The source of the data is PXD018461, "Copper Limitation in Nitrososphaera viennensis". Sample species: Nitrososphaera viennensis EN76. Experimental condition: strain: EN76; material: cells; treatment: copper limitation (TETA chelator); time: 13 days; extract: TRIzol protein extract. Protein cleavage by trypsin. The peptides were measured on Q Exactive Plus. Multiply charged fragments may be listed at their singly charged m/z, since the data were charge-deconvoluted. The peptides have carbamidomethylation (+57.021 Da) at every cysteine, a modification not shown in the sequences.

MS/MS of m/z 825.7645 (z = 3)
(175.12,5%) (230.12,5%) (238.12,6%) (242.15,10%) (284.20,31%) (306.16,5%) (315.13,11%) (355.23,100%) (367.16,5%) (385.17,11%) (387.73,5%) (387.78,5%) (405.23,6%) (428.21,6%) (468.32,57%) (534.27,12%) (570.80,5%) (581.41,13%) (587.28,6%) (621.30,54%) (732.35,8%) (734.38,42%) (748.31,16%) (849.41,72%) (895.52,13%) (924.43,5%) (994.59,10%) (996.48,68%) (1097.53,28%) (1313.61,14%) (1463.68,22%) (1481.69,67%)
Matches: {"GIIAIIQGEVPASETFDLSEVMR": 0.99}
PTMs: none | Molecular formula: C109H179N27O36S | Calculated mass: 2474.2727 Da | Error: -0.4 ppm | Explained intensity: 91% | Backbone bonds with an ion: 16 of 22 | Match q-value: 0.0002 | Source protein: Elongation factor 2 (fusA, A0A060HQK7) | Species: Nitrososphaera viennensis | Observed mass: 2474.272 Da | Residues whose order the peaks leave open: G1-I3, Q7-E9, P11-A12, S13-E14
Interpreted peaks:
mz,ion
175.12,y1
306.16,y2
405.23,y3
534.27,y4
621.30,y5
734.38,y6
849.41,y7
996.48,y8
1097.53,y9
1313.61,y11
1481.69,y13
284.20,b3
355.23,b4
468.32,b5
581.41,b6
895.52,b9
994.59,b10
1463.68,y13-H2O
732.35,y13-H2O++
242.15,int(IQ)
315.13,int(QGE)
385.17,int(PASE)